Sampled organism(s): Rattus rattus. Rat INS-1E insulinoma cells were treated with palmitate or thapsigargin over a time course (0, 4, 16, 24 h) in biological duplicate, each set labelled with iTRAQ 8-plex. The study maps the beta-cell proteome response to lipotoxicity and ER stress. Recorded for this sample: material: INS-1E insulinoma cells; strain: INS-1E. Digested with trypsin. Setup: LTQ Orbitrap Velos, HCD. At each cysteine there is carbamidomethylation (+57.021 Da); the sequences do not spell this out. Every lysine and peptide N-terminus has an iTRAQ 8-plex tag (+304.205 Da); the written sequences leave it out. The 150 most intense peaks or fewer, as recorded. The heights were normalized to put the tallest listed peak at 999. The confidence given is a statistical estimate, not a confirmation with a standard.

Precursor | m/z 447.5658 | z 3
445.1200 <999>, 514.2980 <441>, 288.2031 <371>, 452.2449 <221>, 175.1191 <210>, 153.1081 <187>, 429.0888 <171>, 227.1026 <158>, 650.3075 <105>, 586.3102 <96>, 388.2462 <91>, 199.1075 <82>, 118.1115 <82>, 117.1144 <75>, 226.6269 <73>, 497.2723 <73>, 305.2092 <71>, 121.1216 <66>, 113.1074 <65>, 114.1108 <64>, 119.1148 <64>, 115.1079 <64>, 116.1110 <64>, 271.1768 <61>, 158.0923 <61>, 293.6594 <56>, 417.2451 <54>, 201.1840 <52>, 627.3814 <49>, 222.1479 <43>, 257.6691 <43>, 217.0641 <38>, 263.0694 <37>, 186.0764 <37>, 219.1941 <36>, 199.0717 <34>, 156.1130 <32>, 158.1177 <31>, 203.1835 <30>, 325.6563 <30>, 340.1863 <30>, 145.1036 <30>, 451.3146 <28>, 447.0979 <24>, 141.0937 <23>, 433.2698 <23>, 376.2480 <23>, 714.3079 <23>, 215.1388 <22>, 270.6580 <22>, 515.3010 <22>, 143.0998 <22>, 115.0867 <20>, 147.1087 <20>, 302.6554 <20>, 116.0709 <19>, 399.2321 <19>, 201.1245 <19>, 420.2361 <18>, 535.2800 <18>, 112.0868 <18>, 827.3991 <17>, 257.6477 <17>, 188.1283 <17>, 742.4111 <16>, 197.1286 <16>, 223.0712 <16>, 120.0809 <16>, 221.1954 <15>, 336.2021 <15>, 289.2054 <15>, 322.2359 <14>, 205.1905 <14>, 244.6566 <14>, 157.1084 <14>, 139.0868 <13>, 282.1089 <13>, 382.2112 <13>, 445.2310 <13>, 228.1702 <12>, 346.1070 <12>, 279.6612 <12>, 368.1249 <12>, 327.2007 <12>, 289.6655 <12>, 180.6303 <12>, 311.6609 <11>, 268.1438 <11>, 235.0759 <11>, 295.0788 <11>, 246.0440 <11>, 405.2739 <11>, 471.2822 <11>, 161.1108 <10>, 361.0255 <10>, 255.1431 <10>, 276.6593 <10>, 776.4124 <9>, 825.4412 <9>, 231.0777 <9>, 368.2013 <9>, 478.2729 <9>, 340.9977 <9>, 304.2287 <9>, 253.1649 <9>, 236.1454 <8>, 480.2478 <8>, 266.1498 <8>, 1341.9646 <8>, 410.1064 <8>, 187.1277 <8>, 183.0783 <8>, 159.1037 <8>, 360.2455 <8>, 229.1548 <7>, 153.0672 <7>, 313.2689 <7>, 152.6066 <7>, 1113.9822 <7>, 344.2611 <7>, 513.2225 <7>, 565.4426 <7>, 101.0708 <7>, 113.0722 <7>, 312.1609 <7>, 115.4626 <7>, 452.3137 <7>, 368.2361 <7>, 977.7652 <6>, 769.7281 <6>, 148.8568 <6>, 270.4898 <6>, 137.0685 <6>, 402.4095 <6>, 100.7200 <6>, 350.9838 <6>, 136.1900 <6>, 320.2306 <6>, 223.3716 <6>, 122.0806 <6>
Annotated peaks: 175.12: y1 +R | 288.20: y2 +I | 417.25: y3 +E | 514.30: y4 +P | 257.65: y4^2+ | 627.38: y5 +I | 742.41: y6 +D | 445.23: y7^2+ +M(ox) | 452.24: b1 +M(ox) | 714.31: b3 +M(ox)D | 827.40: b4 +I | 157.11: y1-H2O | 158.09: y1-NH3 | 271.18: y2-NH3 | 399.23: y3-H2O | 497.27: y4-NH3 | 825.44: y7-CH4SO | 535.28: b2-CH4SO | 650.31: b3-CH4SO | 340.19: internal IPE | 112.09: Imm-R-NH3 | 305.21: intact tag | 113.11: reporter ion | 114.11: reporter ion | 115.11: reporter ion | 116.11: reporter ion | 117.11: reporter ion | 118.11: reporter ion | 119.11: reporter ion | 121.12: reporter ion | 289.21: y2 iso1 | 515.30: y4 iso1
Assignment: M(ox)M(ox)DIPEIR
Posterior probability: 99%
Modifications: oxidation on M1 and oxidation on M2
Formula: C49[13C]7H97N14[15N]O18S2
Mass error: -2.0 ppm
Bonds covered: 7 of 7
Neutral mass: 1339.676 Da
Order not shown by the fragments: none